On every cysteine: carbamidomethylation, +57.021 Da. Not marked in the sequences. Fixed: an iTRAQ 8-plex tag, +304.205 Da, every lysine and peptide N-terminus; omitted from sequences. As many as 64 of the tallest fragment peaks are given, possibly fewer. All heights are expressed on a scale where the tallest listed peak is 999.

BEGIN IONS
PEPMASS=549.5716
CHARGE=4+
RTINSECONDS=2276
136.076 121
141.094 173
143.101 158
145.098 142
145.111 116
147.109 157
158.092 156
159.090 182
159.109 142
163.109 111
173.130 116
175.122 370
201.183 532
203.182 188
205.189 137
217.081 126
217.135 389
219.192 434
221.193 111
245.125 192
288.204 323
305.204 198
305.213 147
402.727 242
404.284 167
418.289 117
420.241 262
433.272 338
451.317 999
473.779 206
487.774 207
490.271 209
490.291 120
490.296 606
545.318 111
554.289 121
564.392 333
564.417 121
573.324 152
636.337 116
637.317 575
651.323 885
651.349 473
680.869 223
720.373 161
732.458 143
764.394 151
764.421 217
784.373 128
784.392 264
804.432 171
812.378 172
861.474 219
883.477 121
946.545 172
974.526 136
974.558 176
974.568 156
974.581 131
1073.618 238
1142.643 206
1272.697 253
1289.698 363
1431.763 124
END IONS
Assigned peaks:
451.317 y1
1289.698 b9
564.392 y2
1272.697 b9-NH3
402.727 b4(2+)
1073.618 b7
680.869 b10(2+)
861.474 b5
487.774 b6(2+)
1142.643 b8-H2O
974.558 b6
804.432 b4
305.213 intact tag
1431.763 b11
418.289 b1
636.337 b9-H2O(2+)
545.318 p-NH3(4+)
Leading candidate: IRDN(+0.98)GLVSEAASLLK
ID confidence: confident, 98%
Mods: deamidation on N4; Formula: C82[13C]14H167N25[15N]2O30; Precursor mass error: -9.5 ppm; Cleavages seen: 10 of 14; Measured neutral mass: 2194.257 Da; Order not fixed by the main ion series: R2-N4, S8-E9, S12-L13

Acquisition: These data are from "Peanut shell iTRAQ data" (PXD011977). The biological material was derived from Arachis hypogaea. The sample: run type: fraction series; material: shell; extract: high-pH reversed-phase peptide fraction; itraq channels: mixed treatment conditions. The sample was digested using trypsin. Which instrument? TripleTOF 5600.